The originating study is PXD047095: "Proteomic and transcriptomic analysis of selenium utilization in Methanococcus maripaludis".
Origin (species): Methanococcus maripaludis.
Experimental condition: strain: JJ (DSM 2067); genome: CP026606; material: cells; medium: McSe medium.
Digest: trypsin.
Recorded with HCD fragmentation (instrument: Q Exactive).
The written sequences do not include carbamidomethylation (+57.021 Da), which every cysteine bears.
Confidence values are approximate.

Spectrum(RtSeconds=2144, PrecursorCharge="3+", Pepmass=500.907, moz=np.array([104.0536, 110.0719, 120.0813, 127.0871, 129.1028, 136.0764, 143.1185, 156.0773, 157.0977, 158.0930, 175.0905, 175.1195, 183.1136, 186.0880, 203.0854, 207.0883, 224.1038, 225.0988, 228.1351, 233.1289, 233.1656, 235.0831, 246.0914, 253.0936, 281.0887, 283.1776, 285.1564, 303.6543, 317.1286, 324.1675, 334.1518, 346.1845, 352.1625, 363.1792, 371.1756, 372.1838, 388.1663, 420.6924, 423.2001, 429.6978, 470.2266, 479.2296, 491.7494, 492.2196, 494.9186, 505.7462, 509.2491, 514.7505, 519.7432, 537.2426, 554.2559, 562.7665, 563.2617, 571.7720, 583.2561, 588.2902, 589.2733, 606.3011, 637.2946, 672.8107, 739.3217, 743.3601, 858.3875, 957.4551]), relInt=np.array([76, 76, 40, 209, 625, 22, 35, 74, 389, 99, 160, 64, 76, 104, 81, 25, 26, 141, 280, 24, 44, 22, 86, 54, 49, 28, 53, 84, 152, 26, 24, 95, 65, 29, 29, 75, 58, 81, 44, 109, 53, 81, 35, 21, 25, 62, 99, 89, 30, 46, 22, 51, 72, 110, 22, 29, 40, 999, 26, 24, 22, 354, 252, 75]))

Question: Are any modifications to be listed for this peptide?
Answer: No, none.

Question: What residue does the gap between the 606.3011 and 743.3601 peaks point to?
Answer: With a residue mass of 137.0589, histidine (H) matches the gap of 137.0590.

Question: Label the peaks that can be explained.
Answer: 175.1195 y1 +R; 346.1845 y4 +GGG; 509.2491 y5 +Y; 606.3011 y6 +P; 303.6543 y6(2+); 743.3601 y7 +H; 372.1838 y7(2+); 858.3875 y8 +D; 429.6978 y8(2+); 957.4551 y9 +V; 479.2296 y9(2+); 514.7505 y10(2+) +A; 571.7720 y11(2+) +N; 637.2946 y12(2+) +M; 672.8107 y13(2+) +A; 157.0977 b2 +GV; 228.1351 b3 +A; 158.0930 y1-NH3; 492.2196 y5-NH3; 589.2733 y6-NH3; 420.6924 y8-H2O(2+); 470.2266 y9-H2O(2+); 505.7462 y10-H2O(2+); 562.7665 y11-H2O(2+); 563.2617 y11-NH3(2+); 129.1028 a2; 175.0905 int(AM-CO); 186.0880 int(NA); 203.0854 int(AM); 225.0988 int(DH-CO); 246.0914 int(MN); 253.0936 int(DH); 285.1564 int(NAV); 317.1286 int(AMN); 352.1625 int(VDH); 388.1663 int(AMNA); 423.2001 int(AVDH); 104.0536 immonium M; 110.0719 immonium H; 136.0764 immonium Y

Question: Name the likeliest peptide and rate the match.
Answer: GVAMNAVDHPYGGGR (very high, 99%)

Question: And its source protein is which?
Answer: Large ribosomal subunit protein uL2 (rpl2, Q6LX08), residues 195 to 209.

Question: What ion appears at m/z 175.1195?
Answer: mz=175.1195; ion=y1; description=the last residue (R), charge 1+

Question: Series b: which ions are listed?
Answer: b2 and b3.

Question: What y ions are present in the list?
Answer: y1, y4, y5, y6, y7, y8, y9, y10, y11, y12 and y13.